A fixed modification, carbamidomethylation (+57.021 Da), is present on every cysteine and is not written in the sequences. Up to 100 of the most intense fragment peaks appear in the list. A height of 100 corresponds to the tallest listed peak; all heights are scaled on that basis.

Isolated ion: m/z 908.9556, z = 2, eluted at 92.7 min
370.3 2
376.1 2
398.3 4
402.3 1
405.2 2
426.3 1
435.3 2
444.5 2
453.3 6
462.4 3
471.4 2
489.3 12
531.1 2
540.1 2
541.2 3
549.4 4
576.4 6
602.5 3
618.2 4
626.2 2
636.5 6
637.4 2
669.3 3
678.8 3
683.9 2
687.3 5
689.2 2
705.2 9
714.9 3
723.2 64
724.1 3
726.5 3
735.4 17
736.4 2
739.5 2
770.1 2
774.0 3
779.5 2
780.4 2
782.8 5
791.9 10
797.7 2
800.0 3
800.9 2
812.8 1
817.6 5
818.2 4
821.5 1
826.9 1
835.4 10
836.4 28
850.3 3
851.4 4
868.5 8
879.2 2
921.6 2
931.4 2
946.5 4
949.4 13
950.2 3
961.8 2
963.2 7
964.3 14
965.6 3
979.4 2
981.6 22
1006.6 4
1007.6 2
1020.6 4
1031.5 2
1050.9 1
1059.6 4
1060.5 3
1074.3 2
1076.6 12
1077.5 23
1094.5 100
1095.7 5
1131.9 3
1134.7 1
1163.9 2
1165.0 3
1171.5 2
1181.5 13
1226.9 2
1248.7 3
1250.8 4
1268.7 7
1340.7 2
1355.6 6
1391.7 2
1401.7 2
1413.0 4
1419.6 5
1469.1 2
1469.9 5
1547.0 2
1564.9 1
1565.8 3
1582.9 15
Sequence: LGAGVGNNNALISSSGGLSE (very strong)
PTMs: none | Chemical formula: C74H125N23O30 | Calculated monoisotopic mass: 1815.8963 Da | Precursor error: +0.2 ppm | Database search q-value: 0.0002 | From protein: Alkali-sensitive linkage protein 1 (asl1, Q09788) | Protein positions: 504-523 | Protein's organism: Schizosaccharomyces pombe | Precursor neutral mass: 1815.897 Da | Order taken from the database: L1-V5, G6-N9, S19-E20
Ion assignments: 398.3 is b5; 531.1 is y6-H2O; 541.2 is a7; 549.4 is y6; 618.2 is y7-H2O; 705.2 is y8-H2O; 723.2 is y8; 724.1 is y8 isotope; 780.4 is b9-NH3; 836.4 is y9; 850.3 is b10-H2O; 851.4 is b10-NH3; 868.5 is b10; 949.4 is y10; 964.3 is b11-NH3; 981.6 is b11; 1020.6 is y11; 1076.6 is b12-H2O; 1077.5 is b12-NH3; 1094.5 is b12; 1181.5 is b13; 1268.7 is b14; 1355.6 is b15; 1401.7 is y15-H2O; 1419.6 is y15; 1469.9 is b17; 1565.8 is b18-NH3; 1582.9 is b18

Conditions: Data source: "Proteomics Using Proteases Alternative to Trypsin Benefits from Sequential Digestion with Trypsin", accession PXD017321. The biological source of the sample is Schizosaccharomyces pombe OY26. Conditions of this sample: strain: oy26; material: whole cell lysate; extract: in-gel digest with GluC. enzyme=Glu-C. Acquired on LTQ Orbitrap Elite with CID. The fragment scans are low resolution (about ±0.5 m/z).